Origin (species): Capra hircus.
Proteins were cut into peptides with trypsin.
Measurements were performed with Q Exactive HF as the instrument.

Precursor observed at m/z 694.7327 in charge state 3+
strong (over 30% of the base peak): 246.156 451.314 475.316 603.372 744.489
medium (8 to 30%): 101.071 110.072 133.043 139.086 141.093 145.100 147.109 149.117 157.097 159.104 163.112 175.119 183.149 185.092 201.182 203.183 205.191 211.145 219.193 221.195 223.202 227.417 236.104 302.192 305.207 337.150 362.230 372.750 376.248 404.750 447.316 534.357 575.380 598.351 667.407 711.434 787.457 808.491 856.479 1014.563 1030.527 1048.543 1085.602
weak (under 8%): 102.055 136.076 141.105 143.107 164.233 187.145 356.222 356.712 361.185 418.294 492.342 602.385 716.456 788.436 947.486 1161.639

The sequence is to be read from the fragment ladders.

The precursor at m/z 694.7327 with charge 3+ has a neutral mass of 2081.176 Da.

y series, C-terminal residue first, counted from water plus a proton (19.018):
y1 451.314: +432.296 = K(+304.21)
y2 598.351: +147.037 = M(+15.99)
y3 711.434: +113.083 = L/I
y4 808.491: +97.057 = P
Final y -> MH+: 1273.69 = a gap (residues unknown)

The b series goes from the N-terminus, and its starting value is a proton (1.007):
b1 362.230: +361.223 = G with the terminal +304.21
b2 475.316: +113.086 = L/I
b3 603.372: +128.056 = Q
b5 787.457: +184.085 = possibly P + S (order not shown)
b6 947.486: +160.029 = C(+57.02)
b7 1048.543: +101.057 = T
b8 1161.639: +113.096 = L/I

From b 1161.639, y 808.491 and the neutral mass: 113.06 = L/I

These steps get as far as [+304.2054]-GLQ{184.085}C[+57.0215]TLLPLM[+15.9949]K[+304.2054], leaving the gaps open. Any L could be I.

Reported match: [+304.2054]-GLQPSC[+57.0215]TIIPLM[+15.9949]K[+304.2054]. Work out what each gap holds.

184.085 = PS (calculated 184.085)
Total: 2081.184 Da calculated, 2081.176 Da from the precursor.

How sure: 99%
Annotation: immonium Q at 101.071 | immonium C(cam) at 133.043 | y3^2 at 356.222 | b1 at 362.230 | y4-CH4SO^2 at 372.750 | y4^2 at 404.750 | a2 at 447.316 | y1 at 451.314 | b2 at 475.316 | y2-CH4SO at 534.357 | a3 at 575.380 | y2 at 598.351 | b3 at 603.372 | y3 at 711.434 | y4-CH4SO at 744.489 | b5 at 787.457 | y4 at 808.491 | b6 at 947.486 | b7-H2O at 1030.527 | b7 at 1048.543 | b8 at 1161.639